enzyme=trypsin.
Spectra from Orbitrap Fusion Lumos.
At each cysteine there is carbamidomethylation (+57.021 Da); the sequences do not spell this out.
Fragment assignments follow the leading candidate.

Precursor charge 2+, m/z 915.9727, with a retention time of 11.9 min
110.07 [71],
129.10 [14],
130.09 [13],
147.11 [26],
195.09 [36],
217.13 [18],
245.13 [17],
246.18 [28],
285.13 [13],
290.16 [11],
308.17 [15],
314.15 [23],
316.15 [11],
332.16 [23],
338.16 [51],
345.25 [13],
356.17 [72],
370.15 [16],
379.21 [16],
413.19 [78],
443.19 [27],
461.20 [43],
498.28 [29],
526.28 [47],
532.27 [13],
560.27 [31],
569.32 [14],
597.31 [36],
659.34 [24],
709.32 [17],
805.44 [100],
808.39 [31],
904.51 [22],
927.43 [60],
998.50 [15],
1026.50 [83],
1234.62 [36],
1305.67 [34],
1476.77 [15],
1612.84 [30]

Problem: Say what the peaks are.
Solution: 147.11 y1; 246.18 y2; 345.25 y3; 805.44 y7; 904.51 y8; 1234.62 y12; 1305.67 y13; 1612.84 y16; 356.17 b3; 413.19 b4; 526.28 b5; 597.31 b6; 927.43 b10; 1026.50 b11; 129.10 y1-H2O; 130.09 y1-NH3; 338.16 b3-H2O; 498.28 a5; 569.32 a6; 998.50 a11; 195.09 internal HG; 217.13 internal PF-CO; 245.13 internal PF; 285.13 internal FH; 308.17 internal HGL; 314.15 internal PFS-H2O; 316.15 internal TDV; 332.16 internal PFS; 379.21 internal HGLA; 461.20 internal PFSE; 560.27 internal PFSEV; 659.34 internal PFSEVV; 110.07 imm(H)

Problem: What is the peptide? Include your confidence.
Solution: AFHGLAGGTDVPFSEVVK (99%)

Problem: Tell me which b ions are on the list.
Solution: b3, b4, b5, b6, b10 and b11.